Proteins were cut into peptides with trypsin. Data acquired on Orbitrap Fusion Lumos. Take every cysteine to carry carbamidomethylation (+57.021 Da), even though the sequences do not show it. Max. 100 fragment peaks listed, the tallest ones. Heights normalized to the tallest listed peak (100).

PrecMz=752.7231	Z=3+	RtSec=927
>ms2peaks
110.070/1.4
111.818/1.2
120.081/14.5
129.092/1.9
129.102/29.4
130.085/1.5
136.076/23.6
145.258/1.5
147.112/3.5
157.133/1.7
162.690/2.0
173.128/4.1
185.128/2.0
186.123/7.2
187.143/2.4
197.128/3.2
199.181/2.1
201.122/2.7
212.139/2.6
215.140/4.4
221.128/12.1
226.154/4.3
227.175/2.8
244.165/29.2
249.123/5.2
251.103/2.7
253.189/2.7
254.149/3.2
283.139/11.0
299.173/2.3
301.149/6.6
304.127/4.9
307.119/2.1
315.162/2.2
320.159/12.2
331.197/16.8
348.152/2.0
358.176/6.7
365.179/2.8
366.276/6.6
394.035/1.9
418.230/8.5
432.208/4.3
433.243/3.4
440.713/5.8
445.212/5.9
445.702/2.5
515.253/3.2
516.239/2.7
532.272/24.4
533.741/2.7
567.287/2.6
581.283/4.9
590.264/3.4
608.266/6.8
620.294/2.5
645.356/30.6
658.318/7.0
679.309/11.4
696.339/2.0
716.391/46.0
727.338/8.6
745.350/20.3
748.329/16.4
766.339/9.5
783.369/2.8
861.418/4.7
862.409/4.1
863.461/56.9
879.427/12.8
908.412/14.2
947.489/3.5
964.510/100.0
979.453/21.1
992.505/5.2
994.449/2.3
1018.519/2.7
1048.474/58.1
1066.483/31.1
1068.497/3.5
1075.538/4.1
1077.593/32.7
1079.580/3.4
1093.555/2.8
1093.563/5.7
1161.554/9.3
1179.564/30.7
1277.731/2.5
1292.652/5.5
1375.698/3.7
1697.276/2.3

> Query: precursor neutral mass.
The expression (m/z − 1.00728) × 3 evaluates to 2255.147 Da.

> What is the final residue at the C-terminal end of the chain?
Lysine, K.

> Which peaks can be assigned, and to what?
147.11  y1 +K
244.17  y2 +P
331.20  y3 +S
418.23  y4 +S
532.27  y5 +N
645.36  y6 +I
716.39  y7 +A
863.46  y8 +F
964.51  y9 +T
1077.59  y10 +I
301.15  b3 +DGK
658.32  b6 +PPY
745.35  b7 +S
908.41  b8 +Y
979.45  b9 +A
1066.48  b10 +S
533.74  b10++
1179.56  b11 +L
1292.65  b12 +I
129.10  y1-H2O
130.09  y1-NH3
226.15  y2-H2O
947.49  y9-NH3
283.14  b3-H2O
727.34  b7-H2O
445.70  b8-H2O++
1048.47  b10-H2O
1161.55  b11-H2O
581.28  b11-H2O++
1375.70  b13-H2O
157.13  internal AI-CO
173.13  internal SL-CO
185.13  internal AI
186.12  internal GK
187.14  internal IT-CO
197.13  internal IT-H2O
199.18  internal LI-CO
201.12  internal SL
215.14  internal IT
221.13  internal TF-CO
227.18  internal LI
249.12  internal TF
251.10  internal YS
299.17  internal AIN
320.16  internal TFA
348.15  internal PYS
358.18  internal PPY
433.24  internal ITFA
608.27  internal PPYSY
679.31  internal PPYSYA
120.08  Imm-F
136.08  Imm-Y

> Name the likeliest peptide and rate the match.
DGKPPYSYASLITFAINSSPK
Estimated probability: 99%

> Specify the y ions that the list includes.
y1, y2, y3, y4, y5, y6, y7, y8, y9 and y10.

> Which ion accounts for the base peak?
You are looking at y9 at m/z 964.510, which corresponds to the last 9 residues (TFAINSSPK), charge 1+.

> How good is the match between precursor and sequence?
The computed m/z is 752.7231; the error is therefore 0.0 ppm.